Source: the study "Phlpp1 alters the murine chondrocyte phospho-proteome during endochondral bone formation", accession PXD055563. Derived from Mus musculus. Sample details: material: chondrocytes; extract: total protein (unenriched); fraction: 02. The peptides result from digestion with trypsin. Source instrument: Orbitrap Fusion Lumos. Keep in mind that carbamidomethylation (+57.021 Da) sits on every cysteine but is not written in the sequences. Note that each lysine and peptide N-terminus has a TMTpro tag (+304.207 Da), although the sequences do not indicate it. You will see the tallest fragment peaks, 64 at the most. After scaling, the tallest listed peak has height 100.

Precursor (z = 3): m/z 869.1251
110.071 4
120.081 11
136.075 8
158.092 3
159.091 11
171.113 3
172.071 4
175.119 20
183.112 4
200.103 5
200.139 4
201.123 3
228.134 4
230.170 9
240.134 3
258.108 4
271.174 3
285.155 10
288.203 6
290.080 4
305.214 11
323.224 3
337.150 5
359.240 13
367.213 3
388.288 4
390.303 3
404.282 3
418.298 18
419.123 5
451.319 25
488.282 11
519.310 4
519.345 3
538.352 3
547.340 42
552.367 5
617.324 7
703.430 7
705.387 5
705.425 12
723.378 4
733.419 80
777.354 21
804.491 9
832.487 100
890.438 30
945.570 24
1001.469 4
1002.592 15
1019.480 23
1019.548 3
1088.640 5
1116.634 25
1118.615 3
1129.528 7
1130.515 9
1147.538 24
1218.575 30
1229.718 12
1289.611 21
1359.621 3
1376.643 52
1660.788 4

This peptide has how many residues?
Residue count: 20.

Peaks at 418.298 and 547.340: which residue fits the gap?
Gap 129.042: glutamate (E), residue mass 129.043.

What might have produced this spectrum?
LEWVLGNISAAQELCEEALR
Probability: 99%

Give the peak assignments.
832.487	b(4)
733.419	b(3)
1376.643	y(12)
547.340	b(2)
890.438	y(7)
1218.575	y(10)
1116.634	b(7)
945.570	b(5)
1147.538	y(9)
1019.480	y(8)
1289.611	y(11)
777.354	y(6)
175.119	y(1)
418.298	b(1)
1002.592	b(6)
359.240	y(3)
1229.718	b(8)
705.425	a(3)
488.282	y(4)
159.091	Imm-W
305.214	cleaved tag
285.155	int LGN
804.491	a(4)
1130.515	y(9)-NH3
1129.528	y(9)-H2O
617.324	y(5)
288.203	y(2)
419.123	int CEE
200.103	int AQ
1088.640	a(7)
1001.469	y(8)-H2O
200.139	int NI-CO
1660.788	y(15)
258.108	int QE
228.134	int NI
183.112	int IS-H2O
290.080	int CE
172.071	int GN
1359.621	y(12)-NH3
271.174	y(2)-NH3
390.303	a(1)
519.345	a(2)
158.092	y(1)-NH3
201.123	int IS
171.113	int LG

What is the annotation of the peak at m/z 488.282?
At m/z 488.282 the ion is y(4), which denotes the last 4 residues (EALR), charge 1+.